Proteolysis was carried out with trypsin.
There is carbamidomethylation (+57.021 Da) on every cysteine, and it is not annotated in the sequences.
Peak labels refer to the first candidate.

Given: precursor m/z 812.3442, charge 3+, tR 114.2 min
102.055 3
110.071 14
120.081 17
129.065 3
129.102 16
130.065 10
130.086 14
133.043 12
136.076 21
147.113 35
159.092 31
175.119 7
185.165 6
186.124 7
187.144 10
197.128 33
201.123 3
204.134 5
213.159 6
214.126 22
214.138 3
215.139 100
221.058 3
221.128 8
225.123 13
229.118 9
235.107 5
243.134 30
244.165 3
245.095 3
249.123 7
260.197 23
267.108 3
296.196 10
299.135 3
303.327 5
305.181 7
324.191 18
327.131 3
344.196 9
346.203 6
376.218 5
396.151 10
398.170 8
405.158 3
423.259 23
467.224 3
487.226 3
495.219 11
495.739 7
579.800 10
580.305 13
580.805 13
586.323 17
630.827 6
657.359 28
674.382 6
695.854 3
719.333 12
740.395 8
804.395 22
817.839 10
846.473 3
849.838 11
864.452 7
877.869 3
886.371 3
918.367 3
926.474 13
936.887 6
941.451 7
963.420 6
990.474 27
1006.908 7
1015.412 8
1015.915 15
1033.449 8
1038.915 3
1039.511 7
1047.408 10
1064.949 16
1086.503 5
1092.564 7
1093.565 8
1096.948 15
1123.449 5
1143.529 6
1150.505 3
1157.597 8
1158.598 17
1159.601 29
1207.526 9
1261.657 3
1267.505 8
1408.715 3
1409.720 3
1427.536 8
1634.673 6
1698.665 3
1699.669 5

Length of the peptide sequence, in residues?
It has 19 residues.

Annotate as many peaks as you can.
m/z 147.113: y1 +K
m/z 260.197: y2 +I
m/z 423.259: y3 +Y
m/z 586.323: y4 +Y
m/z 657.359: y5 +A
m/z 804.395: y6 +M[Oxidation]
m/z 990.474: y7 +W
m/z 495.739: y7^2
m/z 1150.505: y8 +C
m/z 1207.526: y9 +G
m/z 1698.665: y13
m/z 849.838: y13^2
m/z 918.367: y14^2 +H
m/z 1047.408: y16^2 +EE
m/z 1096.948: y17^2 +V
m/z 243.134: b2 +EL
m/z 129.102: y1-H2O
m/z 130.086: y1-NH3
m/z 740.395: y6-CH4SO
m/z 926.474: y7-CH4SO
m/z 487.226: y7-NH3^2
m/z 1086.503: y8-CH4SO
m/z 1143.529: y9-CH4SO
m/z 1634.673: y13-CH4SO
m/z 817.839: y13-CH4SO^2
m/z 886.371: y14-CH4SO^2
m/z 1015.412: y16-CH4SO^2
m/z 1064.949: y17-CH4SO^2
m/z 225.123: b2-H2O
m/z 324.191: b3-H2O
m/z 719.333: b6-H2O
m/z 963.420: b8-H2O
m/z 1123.449: b9-H2O
m/z 1267.505: b11-H2O
m/z 1427.536: b12-H2O
m/z 102.055: a1
m/z 215.139: a2
m/z 185.165: LV-CO internal
m/z 201.123: VE-CO internal
m/z 213.159: LV internal
m/z 229.118: VE internal
m/z 235.107: AY internal
m/z 245.095: PM[Oxidation] internal
m/z 267.108: EH internal
m/z 327.131: YY internal
m/z 396.151: EEH internal
m/z 398.170: AYY internal
m/z 405.158: WM[Oxidation]A internal
m/z 495.219: VEEH internal
m/z 110.071: Imm-H
m/z 133.043: Imm-C(cam)
m/z 136.076: Imm-Y
m/z 159.092: Imm-W
m/z 1015.915: y16-CH4SO^2 13C
m/z 1699.669: y13 13C

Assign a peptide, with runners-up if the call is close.
ELVEEHPM[Oxidation]CSGCWM[Oxidation]AYYIK
Confidence in the match: 99%
Competing matches: none